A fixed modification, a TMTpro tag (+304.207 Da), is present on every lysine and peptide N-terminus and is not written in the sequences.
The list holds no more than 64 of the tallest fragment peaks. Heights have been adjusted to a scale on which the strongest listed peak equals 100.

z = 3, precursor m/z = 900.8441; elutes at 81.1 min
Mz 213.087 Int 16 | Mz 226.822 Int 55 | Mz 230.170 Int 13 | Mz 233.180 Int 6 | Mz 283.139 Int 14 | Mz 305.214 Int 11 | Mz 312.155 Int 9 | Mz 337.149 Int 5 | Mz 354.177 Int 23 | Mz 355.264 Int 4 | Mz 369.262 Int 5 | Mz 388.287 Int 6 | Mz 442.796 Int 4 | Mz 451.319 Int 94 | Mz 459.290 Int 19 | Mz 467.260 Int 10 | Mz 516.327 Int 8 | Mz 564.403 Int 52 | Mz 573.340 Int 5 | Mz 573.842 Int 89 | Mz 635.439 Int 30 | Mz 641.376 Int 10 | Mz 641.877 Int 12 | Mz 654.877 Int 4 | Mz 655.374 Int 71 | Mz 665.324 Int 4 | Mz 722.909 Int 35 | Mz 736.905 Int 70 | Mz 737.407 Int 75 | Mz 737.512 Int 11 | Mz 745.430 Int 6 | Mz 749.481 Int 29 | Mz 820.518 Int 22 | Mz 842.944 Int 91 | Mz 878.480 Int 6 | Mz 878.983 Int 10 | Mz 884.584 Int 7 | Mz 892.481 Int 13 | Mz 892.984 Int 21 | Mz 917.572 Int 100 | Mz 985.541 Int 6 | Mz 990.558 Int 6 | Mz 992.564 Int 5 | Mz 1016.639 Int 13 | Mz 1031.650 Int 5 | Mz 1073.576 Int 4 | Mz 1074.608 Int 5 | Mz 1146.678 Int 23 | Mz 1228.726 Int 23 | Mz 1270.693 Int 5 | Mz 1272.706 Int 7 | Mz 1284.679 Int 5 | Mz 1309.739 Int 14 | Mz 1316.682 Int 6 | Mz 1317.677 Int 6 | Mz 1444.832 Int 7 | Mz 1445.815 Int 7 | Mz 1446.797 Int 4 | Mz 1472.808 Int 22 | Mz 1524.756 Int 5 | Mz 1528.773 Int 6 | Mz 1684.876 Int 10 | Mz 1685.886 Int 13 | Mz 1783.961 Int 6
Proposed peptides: {"KFFDYYPDVPANAIK": "99%"}
PTMs: only the fixed ones | Formula: C111[13C]21H197N21[15N]6O32 | Theoretical neutral mass: 2699.5145 Da | Precursor error: -1.5 ppm | Share of listed intensity explained: 80% | Protein: Prepilin-type N-terminal cleavage/methylation domain-containing protein (Bd2210, Q6ML13) | Protein's organism: Bdellovibrio bacteriovorus | Measured neutral mass: 2699.510 Da | Order taken from the database: P7-D8
Peak identities:
213.09 → internal-PD
283.14 → internal-PAN
305.21 → intact tag
312.16 → internal-PDV
354.18 → internal-PANA
369.26 → b1^2+
442.80 → b2^2+
451.32 → y1
459.29 → y6^2+
467.26 → internal-PANAI
516.33 → b3^2+
564.40 → y2
573.84 → b4^2+
635.44 → y3
655.37 → b5^2+
736.91 → b6^2+
737.41 → b6^2+ iso1
737.51 → b1
749.48 → y4
820.52 → y5
842.94 → b8^2+
884.58 → b2
892.48 → b9^2+
892.98 → b9^2+ iso1
917.57 → y6
1016.64 → y7
1031.65 → b3
1146.68 → b4
1228.73 → y9
1309.74 → b5
1472.81 → b6
1684.88 → b8
1685.89 → b8 iso1
1783.96 → b9

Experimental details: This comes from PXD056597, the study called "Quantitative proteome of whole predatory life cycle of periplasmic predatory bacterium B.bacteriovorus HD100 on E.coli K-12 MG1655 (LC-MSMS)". organism=Bdellovibrio bacteriovorus HD100. Enzymatic digestion was performed using trypsin. Data were collected on Orbitrap Fusion Lumos.